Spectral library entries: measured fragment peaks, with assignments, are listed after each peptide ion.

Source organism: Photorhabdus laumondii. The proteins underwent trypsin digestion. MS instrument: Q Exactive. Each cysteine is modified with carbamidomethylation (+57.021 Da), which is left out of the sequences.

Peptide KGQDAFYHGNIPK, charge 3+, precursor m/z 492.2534
[110.072:42] [immonium H]
[120.081:18] [immonium F]
[129.103:65] [y1-H2O+]
[130.086:12] [y1-NH3+]
[136.076:100] [immonium Y]
[147.113:27] [y1+]
[169.134:9]
[172.072:7] [int GN]
[186.088:7] [int GQ]
[226.155:16] [y2-H2O+]
[235.144:49]
[244.166:66] [y2+]
[257.161:7]
[305.182:7]
[309.131:6] [int HGN]
[333.191:17] [y6++]
[422.215:13] [int HGNI]
[429.210:7] [b4+]
[434.224:6]
[474.225:6] [b8++]
[486.580:11] [parent-NH3+++]
[500.246:7] [b5+]
[502.733:14] [b9++]
[528.317:19] [y5+]
[545.758:10]
[551.241:18] [b10-NH3++]
[559.755:56] [b10++]
[585.275:8]
[593.784:6]
[602.299:19]
[605.814:16]
[616.297:15] [b11++]
[647.313:13] [b6+]
[665.381:16]
[673.828:12] [y12++]
[684.370:7]
[810.378:14] [b7+]
[828.438:8] [y7+]
[926.474:7]
[1103.489:7]
Est. probability: 99%

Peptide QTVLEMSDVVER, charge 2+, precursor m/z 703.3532
[101.071:11] [a1+]
[120.081:11]
[140.071:12]
[175.119:23] [y1+]
[184.108:15]
[185.092:16]
[194.093:8]
[202.119:16] [a2+]
[212.103:46] [b2-H2O+]
[213.086:8] [b2-NH3+]
[215.139:7] [int LE-CO]
[221.128:7]
[230.114:42] [b2+]
[231.114:8] [b2+ 13C]
[243.134:22] [int LE]
[249.124:7]
[266.149:8]
[293.161:12]
[294.144:19]
[304.162:9] [y2+]
[311.172:39] [b3-H2O+]
[312.152:11] [b3-NH3+]
[329.182:21] [b3+]
[397.245:14]
[403.230:10] [y3+]
[424.256:10] [b4-H2O+]
[425.239:21] [b4-NH3+]
[502.299:28] [y4+]
[514.298:8]
[553.298:11] [b5-H2O+]
[554.285:10] [b5-NH3+]
[617.327:14] [y5+]
[685.344:17]
[694.348:87] [parent-H2O++]
[835.398:97] [y7+]
[946.428:13] [y8-H2O+]
[964.440:100] [y8+]
[1077.525:90] [y9+]
[1176.593:54] [y10+]
[1277.644:7] [y11+]
Est. probability: 99%

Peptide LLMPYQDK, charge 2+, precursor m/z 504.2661
[70.066:9] [immonium P]
[72.082:7]
[84.082:3] [immonium K-NH3]
[86.097:100] [immonium L/I]
[101.072:6] [immonium Q]
[104.053:34] [immonium M]
[110.072:3]
[120.081:2]
[129.103:3] [y1-H2O+]
[136.076:12] [immonium Y]
[147.113:4] [y1+]
[175.119:3]
[199.181:92] [a2+]
[217.137:4]
[227.176:76] [b2+]
[233.129:5] [int PY-CO]
[235.145:2]
[261.124:6] [int PY]
[262.140:4] [y2+]
[292.130:2] [int YQ]
[325.661:16] [y5++]
[372.188:6] [y3-H2O+]
[373.172:9] [y3-NH3+]
[389.183:11] [int PYQ]
[390.198:12] [y3+]
[391.180:6] [y6++]
[392.165:3] [int MPY]
[494.765:5]
[516.315:3]
[520.226:4] [int MPYQ]
[553.263:14] [y4+]
[632.303:3] [y5-H2O+]
[633.296:3]
[635.248:4]
[650.315:75] [y5+]
[746.409:3]
[763.348:4] [y6-H2O+]
[781.355:44] [y6+]
[807.436:3]
[894.439:5] [y7+]
Est. probability: 99%

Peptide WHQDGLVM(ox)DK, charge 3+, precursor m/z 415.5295
[86.097:100] [immonium L/I]
[101.072:7] [immonium Q]
[102.056:7]
[110.072:20] [immonium H]
[120.081:10]
[129.103:16] [y1-H2O+]
[130.086:7] [y1-NH3+]
[132.081:5]
[136.076:16]
[143.118:6]
[147.113:14] [y1+]
[159.092:8] [immonium W]
[166.086:5]
[170.060:9]
[175.119:13]
[187.145:5]
[247.111:5] [int VM(ox)]
[254.625:8] [y4++]
[262.140:17] [y2+]
[304.117:5] [b5-NH3++]
[324.146:14] [b2+]
[337.656:5]
[345.177:14] [y3-CH4SO+]
[352.178:7]
[375.199:7]
[408.720:11]
[409.175:28] [y3+]
[409.217:20]
[444.246:22] [y4-CH4SO+]
[464.239:7]
[466.168:6]
[473.242:10]
[474.269:13]
[508.244:47] [y4+]
[558.293:7]
[602.328:8]
[607.225:10] [b5-NH3+]
[624.253:18] [b5+]
[716.367:8]
[737.338:6] [b6+]
Est. probability: 99%

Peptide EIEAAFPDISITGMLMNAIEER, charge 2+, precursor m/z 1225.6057
[175.119:5] [y1+]
[201.087:8] [int EA]
[213.087:5] [int PD]
[215.139:6] [a2+]
[225.123:6] [b2-H2O+]
[243.134:7] [b2+]
[272.124:7] [int EAA]
[304.161:6] [y2+]
[314.171:6] [int IEA]
[326.172:6] [int PDI]
[354.166:9] [b3-H2O+]
[355.263:77]
[372.178:7] [b3+]
[373.274:57]
[391.289:7]
[401.168:9]
[413.203:6] [int PDIS]
[419.190:6] [int EAAF]
[425.203:15] [b4-H2O+]
[433.204:8] [y3+]
[443.214:12] [b4+]
[486.257:7] [a5+]
[496.240:11] [b5-H2O+]
[514.251:25] [b5+]
[548.235:8]
[616.299:5]
[661.319:10] [b6+]
[731.366:8] [y6+]
[862.411:10] [y7+]
[895.444:6] [y16++]
[975.493:9] [y8+]
[1163.556:16] [y10+]
[1264.604:28] [y11+]
[1377.686:9] [y12+]
[1464.722:31] [y13+]
[1577.806:11] [y14+]
[1692.832:5] [y15+]
[1789.885:100] [y16+]
[1936.965:16] [y17+]
[2009.006:6]
Est. probability: 99%